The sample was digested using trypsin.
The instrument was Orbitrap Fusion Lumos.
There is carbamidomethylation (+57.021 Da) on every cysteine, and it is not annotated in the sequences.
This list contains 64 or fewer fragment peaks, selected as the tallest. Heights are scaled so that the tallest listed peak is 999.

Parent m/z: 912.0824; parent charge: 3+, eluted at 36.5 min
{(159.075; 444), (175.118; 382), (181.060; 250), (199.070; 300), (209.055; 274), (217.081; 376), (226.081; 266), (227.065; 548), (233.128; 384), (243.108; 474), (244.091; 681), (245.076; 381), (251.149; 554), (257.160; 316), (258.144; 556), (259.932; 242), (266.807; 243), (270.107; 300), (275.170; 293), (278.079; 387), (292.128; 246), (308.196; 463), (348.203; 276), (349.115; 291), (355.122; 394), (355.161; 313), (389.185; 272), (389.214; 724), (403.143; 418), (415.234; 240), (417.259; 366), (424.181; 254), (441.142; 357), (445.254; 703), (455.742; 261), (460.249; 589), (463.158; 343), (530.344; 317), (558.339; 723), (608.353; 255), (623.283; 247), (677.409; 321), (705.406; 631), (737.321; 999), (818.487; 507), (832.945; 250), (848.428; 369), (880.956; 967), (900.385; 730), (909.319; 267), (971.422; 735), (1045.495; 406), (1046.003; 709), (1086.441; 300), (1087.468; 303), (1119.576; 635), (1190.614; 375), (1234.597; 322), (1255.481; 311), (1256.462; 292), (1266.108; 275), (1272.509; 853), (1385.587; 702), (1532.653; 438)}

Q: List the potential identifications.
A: ASEDQNPPLHLFLGEDAYNM[Dioxidation]ANQK
Estimated probability: 90%

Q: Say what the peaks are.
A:
159.075,b2
257.160,y2-H2O
258.144,y2-NH3
270.107,b3-H2O
275.170,y2
308.196,internal PPL
348.203,internal PLH
349.115,internal NM[Dioxidation]A
389.214,y3
403.143,b4
441.142,internal YNM[Dioxidation]
445.254,internal PPLH
460.249,y4
463.158,internal NM[Dioxidation]AN
558.339,internal PPLHL
608.353,internal PLHLF
623.283,y5
705.406,internal PPLHLF
737.321,y6
900.385,y7
971.422,y8
1045.495,y18^2+
1046.003,y18^2+ isotope
1086.441,y9
1255.481,y11-NH3
1272.509,y11
1385.587,y12
1532.653,y13

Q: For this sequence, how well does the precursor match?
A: Referenced to the computed m/z of 912.0853, the error is -3.2 ppm.

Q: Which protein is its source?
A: Short-chain dehydrogenase/reductase SDR (Fjoh_1840, A5FIU9), residues 236 to 259.